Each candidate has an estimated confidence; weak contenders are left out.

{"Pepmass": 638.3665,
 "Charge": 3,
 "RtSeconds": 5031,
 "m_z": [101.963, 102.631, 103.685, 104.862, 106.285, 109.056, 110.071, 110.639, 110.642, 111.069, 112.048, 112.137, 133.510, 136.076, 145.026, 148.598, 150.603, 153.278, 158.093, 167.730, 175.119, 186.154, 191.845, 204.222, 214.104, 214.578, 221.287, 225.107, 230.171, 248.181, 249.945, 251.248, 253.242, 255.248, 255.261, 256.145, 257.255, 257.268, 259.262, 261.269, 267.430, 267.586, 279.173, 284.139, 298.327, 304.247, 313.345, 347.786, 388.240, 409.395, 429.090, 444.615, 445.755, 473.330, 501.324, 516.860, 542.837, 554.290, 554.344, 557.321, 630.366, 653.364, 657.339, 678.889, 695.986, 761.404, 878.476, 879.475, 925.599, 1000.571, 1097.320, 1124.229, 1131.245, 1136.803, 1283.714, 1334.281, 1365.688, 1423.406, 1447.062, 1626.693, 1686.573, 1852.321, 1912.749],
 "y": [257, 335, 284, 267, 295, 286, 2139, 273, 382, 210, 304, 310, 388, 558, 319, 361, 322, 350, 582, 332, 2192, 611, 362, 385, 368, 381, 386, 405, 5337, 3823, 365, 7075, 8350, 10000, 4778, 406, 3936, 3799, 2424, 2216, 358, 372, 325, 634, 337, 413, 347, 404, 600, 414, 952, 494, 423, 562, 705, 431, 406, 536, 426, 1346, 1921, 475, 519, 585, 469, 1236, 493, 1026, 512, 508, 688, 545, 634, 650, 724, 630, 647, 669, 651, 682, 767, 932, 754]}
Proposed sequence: (tmt)-SALEMHTK(tmt)PWVR
How sure: 0.70
Alternatives: another sequence or form (0.30)
Neutral mass: 1912.078 Da
Fragment assignments: 175.119 y1 +R, 557.321 y4 +PWV, 1283.714 y8, 388.240 b2 +(tmt)-SA, 501.324 b3 +L, 630.366 b4 +E, 761.404 b5 +M, 678.889 b8++ +HTK(tmt), 158.093 y1-NH3, 473.330 a3, 110.071 imm H, 230.171 intact tag

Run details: Organism of origin: Cyprinodon variegatus. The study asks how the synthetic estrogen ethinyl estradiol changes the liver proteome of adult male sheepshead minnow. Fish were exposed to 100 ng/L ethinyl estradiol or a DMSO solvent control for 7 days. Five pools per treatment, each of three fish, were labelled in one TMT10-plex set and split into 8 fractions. The sample: run type: fraction series; material: liver; sex: male; TMT mix: 5 ethinyl estradiol 100 ng/L pools and 5 solvent control (DMSO) pools; time: 7 days exposure. Enzyme: trypsin. MS used: LTQ Orbitrap Elite.